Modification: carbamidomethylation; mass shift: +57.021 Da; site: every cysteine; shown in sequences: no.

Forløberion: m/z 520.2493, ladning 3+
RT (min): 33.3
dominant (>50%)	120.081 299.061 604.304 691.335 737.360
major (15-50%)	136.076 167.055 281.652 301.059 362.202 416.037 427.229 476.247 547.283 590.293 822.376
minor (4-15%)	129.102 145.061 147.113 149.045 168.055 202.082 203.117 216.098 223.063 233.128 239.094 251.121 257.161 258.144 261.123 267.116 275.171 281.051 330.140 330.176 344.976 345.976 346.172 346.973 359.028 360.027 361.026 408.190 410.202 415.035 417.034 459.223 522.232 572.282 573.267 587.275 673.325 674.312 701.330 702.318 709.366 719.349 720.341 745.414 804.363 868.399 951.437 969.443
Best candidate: KSNPYFMSGANSQK
Conf.: 99%
Lower-ranked matches: none found
Formula: C67H103N19O22S
Theoretical neutral mass: 1557.7246 Da
Matched intensity: 70%
Cleavages seen: 11 of 13
Protein match: Solute carrier family 15 member 1 (SLC15A1, P46059)
Position in protein: 693-706
Protein's organism: Homo sapiens
Observed mass: 1557.726 Da
Residues the ladder does not order: K1-N3
What each peak is:
120.081: Imm-F
129.102: y1-H2O
136.076: Imm-Y
145.061: internal SG
147.113: y1
202.082: internal SN
216.098: internal SQ
233.128: internal PY-CO
257.161: y2-H2O
258.144: y2-NH3
261.123: internal PY
275.171: y2
330.140: internal NSQ
330.176: b3
346.172: y7++
362.202: y3
408.190: internal PYF
410.202: b4-NH3
427.229: b4
459.223: y4-NH3
476.247: y4
522.232: internal NPYF
547.283: y5
572.282: b5-H2O
573.267: b5-NH3
587.275: y6-NH3
590.293: b5
604.304: y6
673.325: y7-H2O
674.312: y7-NH3
691.335: y7
709.366: a6
719.349: b6-H2O
720.341: b6-NH3
737.360: b6
804.363: y8-H2O
822.376: y8
868.399: b7
951.437: y9-H2O
969.443: y9

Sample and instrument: Material from Homo sapiens was analysed. Fragmentation: HCD.